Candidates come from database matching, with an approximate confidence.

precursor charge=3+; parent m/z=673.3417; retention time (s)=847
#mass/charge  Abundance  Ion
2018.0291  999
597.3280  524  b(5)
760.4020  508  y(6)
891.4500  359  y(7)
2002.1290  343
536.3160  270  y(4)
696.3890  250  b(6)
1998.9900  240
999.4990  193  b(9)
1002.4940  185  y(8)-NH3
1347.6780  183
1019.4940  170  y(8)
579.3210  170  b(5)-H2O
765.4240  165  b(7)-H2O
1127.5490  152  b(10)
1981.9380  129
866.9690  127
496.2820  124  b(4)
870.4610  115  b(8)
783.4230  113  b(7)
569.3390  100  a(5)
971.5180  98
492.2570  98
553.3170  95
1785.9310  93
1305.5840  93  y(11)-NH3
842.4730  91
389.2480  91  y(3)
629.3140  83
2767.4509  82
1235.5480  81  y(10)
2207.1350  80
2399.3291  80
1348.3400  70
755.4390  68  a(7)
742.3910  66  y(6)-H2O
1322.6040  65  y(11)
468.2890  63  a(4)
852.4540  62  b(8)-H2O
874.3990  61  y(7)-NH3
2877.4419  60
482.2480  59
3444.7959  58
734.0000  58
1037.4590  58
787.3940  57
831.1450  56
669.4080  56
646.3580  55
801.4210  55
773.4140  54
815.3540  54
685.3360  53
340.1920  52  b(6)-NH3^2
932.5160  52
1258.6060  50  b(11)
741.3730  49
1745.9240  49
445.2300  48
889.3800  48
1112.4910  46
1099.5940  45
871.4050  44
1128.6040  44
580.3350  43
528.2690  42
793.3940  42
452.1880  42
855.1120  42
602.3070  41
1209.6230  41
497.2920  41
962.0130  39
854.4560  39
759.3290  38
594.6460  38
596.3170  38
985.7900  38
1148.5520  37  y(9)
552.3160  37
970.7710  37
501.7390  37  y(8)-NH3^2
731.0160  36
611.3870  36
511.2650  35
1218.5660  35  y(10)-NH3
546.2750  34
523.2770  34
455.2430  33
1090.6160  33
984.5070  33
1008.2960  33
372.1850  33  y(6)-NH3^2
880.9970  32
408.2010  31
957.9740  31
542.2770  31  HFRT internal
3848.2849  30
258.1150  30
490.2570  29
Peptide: REPITVSSEQMSHFRTL
P(correct): 99%
Modifications: none
Chemical formula: C86H140N26O28S
Calculated monoisotopic mass: 2017.0051 Da
Intensity explained: 45%
Protein: Carbonic anhydrase 2 (Ca2, P00920)
Organism: Mus musculus
Residues whose order the peaks leave open: R1-I4, S12-H13, R15-L17

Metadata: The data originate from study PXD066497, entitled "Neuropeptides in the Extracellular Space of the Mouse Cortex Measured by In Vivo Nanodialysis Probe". The sample originates from Mus musculus. Neuropeptides in the extracellular space of mouse primary somatosensory cortex were sampled in vivo with a membrane-free silicon nanodialysis probe and analysed by LC-MS (DDA-PASEF discovery, PRM-PASEF targeted). Somatosensory cortex tissue extracts were analysed by DDA to build a spectral library and to compare peptides with local mRNA expression. The peptides were analyzed without enzymatic digestion. The spectra were recorded on timsTOF Pro.